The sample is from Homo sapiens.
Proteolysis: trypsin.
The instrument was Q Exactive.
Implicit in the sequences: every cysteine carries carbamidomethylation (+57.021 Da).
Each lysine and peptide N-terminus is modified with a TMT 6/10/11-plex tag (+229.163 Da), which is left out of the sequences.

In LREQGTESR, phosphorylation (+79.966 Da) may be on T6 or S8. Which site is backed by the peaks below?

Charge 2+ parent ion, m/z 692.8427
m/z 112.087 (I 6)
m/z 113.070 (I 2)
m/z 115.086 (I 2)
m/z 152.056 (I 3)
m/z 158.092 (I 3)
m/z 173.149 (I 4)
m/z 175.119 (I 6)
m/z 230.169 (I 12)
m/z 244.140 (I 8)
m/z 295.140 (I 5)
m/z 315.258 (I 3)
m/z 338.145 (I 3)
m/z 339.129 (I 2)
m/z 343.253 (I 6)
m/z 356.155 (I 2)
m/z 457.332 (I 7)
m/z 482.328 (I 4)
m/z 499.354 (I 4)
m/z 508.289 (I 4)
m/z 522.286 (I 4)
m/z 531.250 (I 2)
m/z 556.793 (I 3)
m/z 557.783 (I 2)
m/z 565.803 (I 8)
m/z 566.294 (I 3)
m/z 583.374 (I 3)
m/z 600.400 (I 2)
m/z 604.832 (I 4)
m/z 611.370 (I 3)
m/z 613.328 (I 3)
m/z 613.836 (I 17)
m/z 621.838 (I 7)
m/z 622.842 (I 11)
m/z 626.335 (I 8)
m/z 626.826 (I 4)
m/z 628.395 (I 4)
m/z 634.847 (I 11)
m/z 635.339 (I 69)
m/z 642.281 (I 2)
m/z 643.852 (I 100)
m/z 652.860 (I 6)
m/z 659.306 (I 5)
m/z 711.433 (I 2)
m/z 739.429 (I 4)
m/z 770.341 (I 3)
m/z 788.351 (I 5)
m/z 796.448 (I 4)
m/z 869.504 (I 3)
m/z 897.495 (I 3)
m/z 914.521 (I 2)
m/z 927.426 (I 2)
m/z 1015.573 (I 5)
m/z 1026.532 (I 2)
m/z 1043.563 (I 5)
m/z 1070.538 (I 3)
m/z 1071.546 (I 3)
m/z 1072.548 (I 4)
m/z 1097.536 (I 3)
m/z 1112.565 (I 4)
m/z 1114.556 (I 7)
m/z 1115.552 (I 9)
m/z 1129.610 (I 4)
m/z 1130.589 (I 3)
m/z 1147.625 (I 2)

Position of the modification: S8. Written out: LREQGTES[Phospho]R. Checked against b7(2+) at 522.286, b6 at 914.521 and b7 at 1043.563: S8 fits, no fit for T6.

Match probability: 0.99
Fragment assignments: Imm-R-17 at 112.087, y1-17 at 158.092, y1 at 175.119, intact tag at 230.169, y2-98 at 244.140, a1 at 315.258, b1 at 343.253, b2-17 at 482.328, b2 at 499.354, b7(2+) at 522.286, y5-98 at 531.250, b8-98(2+) at 556.793, a3 at 600.400, b3-17 at 611.370, b3 at 628.395, p-98(2+) at 643.852, y6-98 at 659.306, b4-17 at 739.429, y7-98 at 788.351, b5-17 at 796.448, b6-17 at 897.495, b6 at 914.521, a7 at 1015.573, b7-17 at 1026.532, b7 at 1043.563